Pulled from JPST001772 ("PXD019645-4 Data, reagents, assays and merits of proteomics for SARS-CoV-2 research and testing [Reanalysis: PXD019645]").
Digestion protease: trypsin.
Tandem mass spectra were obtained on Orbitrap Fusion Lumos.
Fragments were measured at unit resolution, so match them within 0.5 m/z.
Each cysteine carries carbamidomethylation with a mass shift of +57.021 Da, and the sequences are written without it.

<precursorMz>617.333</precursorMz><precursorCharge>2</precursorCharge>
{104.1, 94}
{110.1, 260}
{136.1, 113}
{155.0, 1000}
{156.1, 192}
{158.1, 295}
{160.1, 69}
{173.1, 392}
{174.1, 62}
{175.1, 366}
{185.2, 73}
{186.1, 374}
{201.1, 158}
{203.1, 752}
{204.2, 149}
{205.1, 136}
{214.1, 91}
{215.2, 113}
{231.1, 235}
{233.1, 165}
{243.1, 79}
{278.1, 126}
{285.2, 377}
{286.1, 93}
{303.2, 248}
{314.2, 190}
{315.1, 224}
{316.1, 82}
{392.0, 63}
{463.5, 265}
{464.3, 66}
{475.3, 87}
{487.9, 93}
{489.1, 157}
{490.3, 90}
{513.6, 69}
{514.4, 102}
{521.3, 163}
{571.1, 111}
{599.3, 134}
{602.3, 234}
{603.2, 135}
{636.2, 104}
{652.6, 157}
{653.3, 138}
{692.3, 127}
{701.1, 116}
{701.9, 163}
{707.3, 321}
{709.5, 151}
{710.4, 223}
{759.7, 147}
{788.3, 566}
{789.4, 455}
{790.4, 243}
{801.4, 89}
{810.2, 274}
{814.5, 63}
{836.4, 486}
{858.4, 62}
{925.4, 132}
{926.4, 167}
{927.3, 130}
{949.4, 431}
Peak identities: 175.1 is y(1) +R; 303.2 is y(2) +K; 521.3 is y(4) +FA; 707.3 is y(6) +AD; 836.4 is y(7) +E; 949.4 is y(8) +L; 475.3 is y(8)²⁺; 186.1 is b(2) +NA; 285.2 is b(3) +V; 158.1 is a(2) or y(1)-NH3
Candidate: NAVLEADFAKR (confidence 0.99)
Modified residues: none | Calculated mass: 1232.6513 Da | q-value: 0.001 | Precursor neutral mass: 1232.651 Da | Stretches of unproven order: N1-A2, A6-D7, F8-A9